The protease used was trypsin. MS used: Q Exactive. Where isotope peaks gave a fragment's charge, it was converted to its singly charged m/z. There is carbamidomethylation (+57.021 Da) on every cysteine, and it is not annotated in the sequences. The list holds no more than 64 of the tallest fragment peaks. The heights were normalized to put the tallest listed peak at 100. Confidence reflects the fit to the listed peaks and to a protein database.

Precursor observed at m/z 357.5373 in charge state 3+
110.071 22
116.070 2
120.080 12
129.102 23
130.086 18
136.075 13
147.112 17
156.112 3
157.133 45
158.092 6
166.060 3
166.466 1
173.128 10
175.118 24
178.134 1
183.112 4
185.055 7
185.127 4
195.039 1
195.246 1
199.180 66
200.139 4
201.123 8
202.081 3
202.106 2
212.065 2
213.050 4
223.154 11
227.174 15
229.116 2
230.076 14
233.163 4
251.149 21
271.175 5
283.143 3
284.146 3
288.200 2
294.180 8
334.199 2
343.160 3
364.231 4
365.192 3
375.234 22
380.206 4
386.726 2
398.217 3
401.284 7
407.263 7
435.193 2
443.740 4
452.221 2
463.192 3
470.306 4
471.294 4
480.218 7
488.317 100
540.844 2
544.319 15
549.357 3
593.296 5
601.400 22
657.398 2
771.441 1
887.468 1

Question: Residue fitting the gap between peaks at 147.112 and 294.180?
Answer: The distance between the peaks is 147.068, which fits the residue mass of phenylalanine (F), 147.068.

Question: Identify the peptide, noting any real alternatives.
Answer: ALDNIHLFK
Conf.: very high, 99%
Not ruled out: none

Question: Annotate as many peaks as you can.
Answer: imm(H) = 110.071; imm(F) = 120.080; y_1-H2O = 129.102; y_1-NH3 = 130.086; y_1 = 147.112; a_2 = 157.133; b_2 = 185.127; y_2 = 294.180; internal LDN = 343.160; internal IHL = 364.231; internal NIH = 365.192; b_7-H2O++ = 380.206; internal HLF = 398.217; y_3 = 407.263; y_7++ = 443.740; internal DNIH = 480.218; y_4 = 544.319; y_5 = 657.398; y_6 = 771.441

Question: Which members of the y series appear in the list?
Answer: y1, y2, y3, y4, y5, y6 and y7.

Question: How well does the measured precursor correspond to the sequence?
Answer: theoretical_mz=357.5380; error=-1.8 ppm.

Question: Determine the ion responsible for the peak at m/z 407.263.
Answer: For m/z 407.263, the assignment is y_3: the last 3 residues (LFK), charge 1+.

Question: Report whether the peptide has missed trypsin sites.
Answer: The peptide contains none.